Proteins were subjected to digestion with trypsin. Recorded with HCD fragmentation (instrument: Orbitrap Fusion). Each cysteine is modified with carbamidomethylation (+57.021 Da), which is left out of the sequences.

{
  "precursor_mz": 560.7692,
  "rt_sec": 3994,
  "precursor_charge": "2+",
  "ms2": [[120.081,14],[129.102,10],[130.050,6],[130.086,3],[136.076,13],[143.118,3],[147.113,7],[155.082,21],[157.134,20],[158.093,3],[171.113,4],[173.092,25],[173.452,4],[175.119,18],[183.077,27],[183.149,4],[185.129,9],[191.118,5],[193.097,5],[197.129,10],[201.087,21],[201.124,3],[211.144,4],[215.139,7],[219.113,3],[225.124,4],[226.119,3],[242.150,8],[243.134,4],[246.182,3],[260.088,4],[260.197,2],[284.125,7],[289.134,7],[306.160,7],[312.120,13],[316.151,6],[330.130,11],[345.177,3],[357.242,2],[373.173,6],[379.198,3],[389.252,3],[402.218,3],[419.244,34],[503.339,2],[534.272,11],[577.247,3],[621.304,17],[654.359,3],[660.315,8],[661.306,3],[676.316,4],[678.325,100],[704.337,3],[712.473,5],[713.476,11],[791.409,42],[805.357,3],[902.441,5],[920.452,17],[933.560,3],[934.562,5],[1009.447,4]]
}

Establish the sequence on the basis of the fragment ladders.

Charge 2+ and m/z 560.7692 put the neutral mass of the precursor at 1119.524 Da.

The y series is read from the C-terminus and starts from water plus a proton (19.018):
y1 175.119: +156.101 = R
y2 306.160: +131.041 = M
y3 419.244: +113.084 = L/I
y4 534.272: +115.028 = D
y5 621.304: +87.032 = S
y6 678.325: +57.021 = G
y7 791.409: +113.084 = L/I
y8 920.452: +129.043 = E
Going from the last y ion to the whole peptide (MH+): 200.08 = possibly A + E

b series from the N-terminal end, starting value H+ (1.007):
b2 201.087: +200.080 = possibly A + E
b3 330.130: +129.043 = E

From these steps alone: <gap 200.080>ELGSDLMR. L = Leu or Ile.

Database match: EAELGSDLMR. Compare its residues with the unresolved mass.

EA weighs 200.080, for the gap of 200.080.
Peptide mass: 1119.523 Da (calculated).

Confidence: firm
Annotation: 678.325 = y6; 791.409 = y7; 419.244 = y3; 183.077 = b2-H2O; 173.092 = a2; 201.087 = b2; 175.119 = y1; 920.452 = y8; 621.304 = y5; 312.120 = b3-H2O; 534.272 = y4; 330.130 = b3; 660.315 = y6-H2O; 215.139 = int EL-CO; 306.160 = y2; 289.134 = y2-NH3; 316.151 = int SDL; 373.173 = int LGSD; 902.441 = y8-H2O; 260.088 = int GSD; 225.124 = int EL-H2O; 243.134 = int EL; 171.113 = int LG; 402.218 = y3-NH3; 143.118 = int LG-CO; 158.093 = y1-NH3